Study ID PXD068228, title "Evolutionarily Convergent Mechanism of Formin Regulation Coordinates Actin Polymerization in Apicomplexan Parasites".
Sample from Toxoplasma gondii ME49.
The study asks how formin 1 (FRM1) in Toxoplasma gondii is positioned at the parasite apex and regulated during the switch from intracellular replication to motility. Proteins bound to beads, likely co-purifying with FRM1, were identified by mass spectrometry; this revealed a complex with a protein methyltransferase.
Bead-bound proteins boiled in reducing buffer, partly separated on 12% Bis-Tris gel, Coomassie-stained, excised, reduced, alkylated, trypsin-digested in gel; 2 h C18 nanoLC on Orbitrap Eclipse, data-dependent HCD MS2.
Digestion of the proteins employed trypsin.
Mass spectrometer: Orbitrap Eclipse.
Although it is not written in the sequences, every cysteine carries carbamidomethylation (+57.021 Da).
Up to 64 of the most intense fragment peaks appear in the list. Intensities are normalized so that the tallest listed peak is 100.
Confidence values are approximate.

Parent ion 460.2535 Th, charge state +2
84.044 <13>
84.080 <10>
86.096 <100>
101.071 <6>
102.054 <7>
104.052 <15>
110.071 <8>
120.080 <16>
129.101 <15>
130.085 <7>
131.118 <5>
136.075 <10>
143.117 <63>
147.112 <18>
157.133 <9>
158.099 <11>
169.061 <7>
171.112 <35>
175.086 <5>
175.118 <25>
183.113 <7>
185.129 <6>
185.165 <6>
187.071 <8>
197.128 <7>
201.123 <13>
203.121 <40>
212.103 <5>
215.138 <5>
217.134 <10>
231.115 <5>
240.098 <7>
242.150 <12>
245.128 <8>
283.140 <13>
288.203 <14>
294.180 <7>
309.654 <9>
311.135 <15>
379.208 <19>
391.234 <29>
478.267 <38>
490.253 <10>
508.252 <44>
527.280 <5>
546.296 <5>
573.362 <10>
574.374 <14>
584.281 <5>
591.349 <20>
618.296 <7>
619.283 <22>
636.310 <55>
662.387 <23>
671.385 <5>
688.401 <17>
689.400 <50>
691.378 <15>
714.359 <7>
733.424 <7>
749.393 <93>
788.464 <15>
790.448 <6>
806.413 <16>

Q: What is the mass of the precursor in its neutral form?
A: 918.492 Da, where the mass equals 2 times (m/z − 1.00728).

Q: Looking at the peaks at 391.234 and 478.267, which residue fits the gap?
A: The observed gap, 87.033, agrees with the residue mass of serine (S), 87.032.

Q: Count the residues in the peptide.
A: Number of residues: 9.

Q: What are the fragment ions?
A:
y1+	147.11
y2+	294.18
y3+	391.23
y4+	478.27
y5+	591.35
y6+	662.39
y7+	733.42
y8+	790.45
b2+	187.07
y1-H2O+	129.10
y1-NH3+	130.09
b2-H2O+	169.06
b3-H2O+	240.10
b4-H2O+	311.14
a1+	102.05
imm E-H2O	84.04
imm K-NH3	84.08
imm L/I	86.10
imm F	120.08

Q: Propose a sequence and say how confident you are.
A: EGAALSPFK
Match probability: 90%

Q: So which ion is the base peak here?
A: Ion imm L/I is the peak at m/z 86.096: the immonium ion of leucine or isoleucine.

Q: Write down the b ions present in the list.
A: b2.